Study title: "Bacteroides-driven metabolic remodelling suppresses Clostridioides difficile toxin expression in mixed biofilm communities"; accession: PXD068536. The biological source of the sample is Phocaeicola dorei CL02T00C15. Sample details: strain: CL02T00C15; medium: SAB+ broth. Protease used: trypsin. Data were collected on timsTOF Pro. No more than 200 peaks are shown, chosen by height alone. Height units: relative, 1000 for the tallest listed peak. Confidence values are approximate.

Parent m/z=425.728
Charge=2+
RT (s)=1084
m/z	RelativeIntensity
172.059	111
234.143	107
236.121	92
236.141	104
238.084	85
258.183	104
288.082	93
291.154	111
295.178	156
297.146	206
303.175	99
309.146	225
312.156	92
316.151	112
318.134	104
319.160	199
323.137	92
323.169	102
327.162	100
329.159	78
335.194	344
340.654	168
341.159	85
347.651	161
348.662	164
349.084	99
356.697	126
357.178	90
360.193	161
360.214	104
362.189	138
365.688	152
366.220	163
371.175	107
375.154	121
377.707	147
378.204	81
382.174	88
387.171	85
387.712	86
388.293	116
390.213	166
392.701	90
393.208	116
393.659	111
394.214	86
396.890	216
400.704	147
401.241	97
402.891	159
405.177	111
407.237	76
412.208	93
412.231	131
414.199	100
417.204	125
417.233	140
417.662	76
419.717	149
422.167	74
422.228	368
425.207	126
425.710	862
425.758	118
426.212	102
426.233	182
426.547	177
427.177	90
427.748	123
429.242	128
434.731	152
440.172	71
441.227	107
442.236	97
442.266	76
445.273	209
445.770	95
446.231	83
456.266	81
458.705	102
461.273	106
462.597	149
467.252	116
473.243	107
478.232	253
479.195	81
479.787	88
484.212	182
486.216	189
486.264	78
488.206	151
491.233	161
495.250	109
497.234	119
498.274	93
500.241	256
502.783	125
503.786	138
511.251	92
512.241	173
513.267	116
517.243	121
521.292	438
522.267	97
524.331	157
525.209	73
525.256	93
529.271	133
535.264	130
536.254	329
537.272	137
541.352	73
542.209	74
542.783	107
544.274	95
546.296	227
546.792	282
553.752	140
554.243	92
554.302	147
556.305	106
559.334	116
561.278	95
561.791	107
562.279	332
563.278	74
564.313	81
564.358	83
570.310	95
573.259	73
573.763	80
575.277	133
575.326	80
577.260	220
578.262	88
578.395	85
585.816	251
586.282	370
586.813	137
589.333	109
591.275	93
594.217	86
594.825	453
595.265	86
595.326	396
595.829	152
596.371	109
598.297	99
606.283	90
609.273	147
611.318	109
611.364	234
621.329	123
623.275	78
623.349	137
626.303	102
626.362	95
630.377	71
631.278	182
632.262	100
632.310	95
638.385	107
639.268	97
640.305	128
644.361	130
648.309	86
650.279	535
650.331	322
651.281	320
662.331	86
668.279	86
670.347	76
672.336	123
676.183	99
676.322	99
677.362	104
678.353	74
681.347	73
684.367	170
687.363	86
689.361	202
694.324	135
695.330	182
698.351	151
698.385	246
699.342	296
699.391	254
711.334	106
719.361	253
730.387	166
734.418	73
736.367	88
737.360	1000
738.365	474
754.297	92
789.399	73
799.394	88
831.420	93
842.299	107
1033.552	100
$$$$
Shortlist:
* LSEVSTSK (confident)
Mods: none | Elemental formula: C35H63N9O15 | Calculated mass: 849.4444 Da | Bonds covered: 6 of 7 | Measured neutral mass: 849.441 Da | Order not shown by the fragments: S7-K8
Assigned peaks: y7 (737.360) | y7 iso1 (738.365) | y5 (521.292) | y4 (422.228) | y3 (335.194) | y6 (650.331) | y7-18 (719.361) | b4 (429.242) | y2 (234.143) | a4 (401.241) | b3-18 (312.156)